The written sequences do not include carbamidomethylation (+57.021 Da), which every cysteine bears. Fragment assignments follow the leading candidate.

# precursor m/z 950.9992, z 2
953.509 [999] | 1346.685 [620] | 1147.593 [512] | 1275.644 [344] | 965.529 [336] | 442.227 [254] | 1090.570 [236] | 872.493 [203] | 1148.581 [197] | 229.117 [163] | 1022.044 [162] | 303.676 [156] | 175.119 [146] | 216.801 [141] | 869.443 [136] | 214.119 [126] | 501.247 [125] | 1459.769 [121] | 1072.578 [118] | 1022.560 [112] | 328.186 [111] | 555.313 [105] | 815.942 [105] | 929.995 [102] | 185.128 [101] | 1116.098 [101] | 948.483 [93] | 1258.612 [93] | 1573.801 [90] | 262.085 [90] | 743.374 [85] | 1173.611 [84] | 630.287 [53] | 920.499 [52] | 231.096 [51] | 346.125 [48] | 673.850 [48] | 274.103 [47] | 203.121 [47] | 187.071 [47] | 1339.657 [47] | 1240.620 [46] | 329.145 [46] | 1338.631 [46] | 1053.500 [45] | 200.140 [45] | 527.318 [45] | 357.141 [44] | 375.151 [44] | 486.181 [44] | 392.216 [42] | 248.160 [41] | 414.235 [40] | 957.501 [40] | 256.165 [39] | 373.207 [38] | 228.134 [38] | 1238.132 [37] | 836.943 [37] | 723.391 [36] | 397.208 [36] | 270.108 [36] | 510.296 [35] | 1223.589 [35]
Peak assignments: y1 = 175.12, y3 = 501.25, y4 = 630.29, y5 = 743.37, y7 = 953.51, y8 = 1090.57, y9 = 1147.59, y10 = 1275.64, y11 = 1346.69, y11(2+) = 673.85, y12 = 1459.77, y13 = 1573.80, y14(2+) = 836.94, b2 = 229.12, b3 = 328.19, b4 = 442.23, b5 = 555.31, b9 = 948.48, y10-NH3 = 1258.61, a4 = 414.24, a5 = 527.32, a9 = 920.50, IA internal = 185.13, NI-CO internal = 200.14, VN internal = 214.12, NI internal = 228.13, DVN internal = 329.15
Assignment: LDVNIAQGHPIIEYYR (secure, 99%)
Modifications: none | Molecular formula: C87H133N23O25 | Precursor mass error: -0.2 ppm | Intensity explained: 61% | Bond coverage: 12 of 15 | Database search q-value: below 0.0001 | Protein match: Adenylate kinase (adk, Q8DS33) | Measured neutral mass: 1899.984 Da

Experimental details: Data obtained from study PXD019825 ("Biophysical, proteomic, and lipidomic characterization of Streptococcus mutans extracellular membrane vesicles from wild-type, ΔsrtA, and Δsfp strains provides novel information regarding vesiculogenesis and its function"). Organism: Streptococcus mutans serotype C. The peptides come from proteins digested with trypsin. Tandem mass spectra were obtained on Q Exactive HF.